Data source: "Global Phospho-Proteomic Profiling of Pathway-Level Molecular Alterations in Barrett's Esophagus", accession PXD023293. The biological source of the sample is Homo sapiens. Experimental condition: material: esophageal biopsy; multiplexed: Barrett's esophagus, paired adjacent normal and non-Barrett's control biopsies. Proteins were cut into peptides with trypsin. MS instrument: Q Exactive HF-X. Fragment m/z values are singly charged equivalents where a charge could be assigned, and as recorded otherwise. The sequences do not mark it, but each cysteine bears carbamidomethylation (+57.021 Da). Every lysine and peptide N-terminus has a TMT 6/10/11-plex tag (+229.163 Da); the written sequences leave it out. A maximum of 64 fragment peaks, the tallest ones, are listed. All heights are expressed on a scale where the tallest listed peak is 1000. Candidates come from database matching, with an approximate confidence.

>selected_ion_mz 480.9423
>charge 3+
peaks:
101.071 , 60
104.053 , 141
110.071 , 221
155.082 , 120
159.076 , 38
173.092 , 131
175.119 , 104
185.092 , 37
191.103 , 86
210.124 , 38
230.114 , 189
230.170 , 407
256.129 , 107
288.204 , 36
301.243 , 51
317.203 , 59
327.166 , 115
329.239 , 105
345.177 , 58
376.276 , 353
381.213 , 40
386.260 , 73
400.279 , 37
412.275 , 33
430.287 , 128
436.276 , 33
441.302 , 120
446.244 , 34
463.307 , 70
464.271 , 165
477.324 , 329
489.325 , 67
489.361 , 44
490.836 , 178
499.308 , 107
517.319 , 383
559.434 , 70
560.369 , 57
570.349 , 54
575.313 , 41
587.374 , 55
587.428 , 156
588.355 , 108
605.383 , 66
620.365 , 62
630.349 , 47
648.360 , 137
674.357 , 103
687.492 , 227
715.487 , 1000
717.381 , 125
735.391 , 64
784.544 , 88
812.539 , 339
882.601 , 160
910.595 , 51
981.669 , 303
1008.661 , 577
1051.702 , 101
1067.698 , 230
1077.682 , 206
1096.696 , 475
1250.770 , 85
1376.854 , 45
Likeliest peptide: VTSMSTQTK
Confidence in the match: very strong, 99%
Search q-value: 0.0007
Protein match: Charged multivesicular body protein 2b (CHMP2B, Q9UQN3)
Residues: 82-90
Species: Homo sapiens
Residues the ladder does not order: none
Peak identities: 230.17 = cleaved tag, 517.32 = b3, 376.28 = y1, 477.32 = y2, 104.05 = M immonium, 648.36 = b4, 430.29 = b2, 717.38 = b5-H2O, 588.36 = y3-NH3, 499.31 = b3-H2O, 329.24 = b1, 489.33 = a3, 605.38 = y3, 735.39 = b5, 620.37 = a4, 101.07 = Q immonium, 587.37 = y3-H2O, 301.24 = a1, 630.35 = b4-H2O, 412.28 = b2-H2O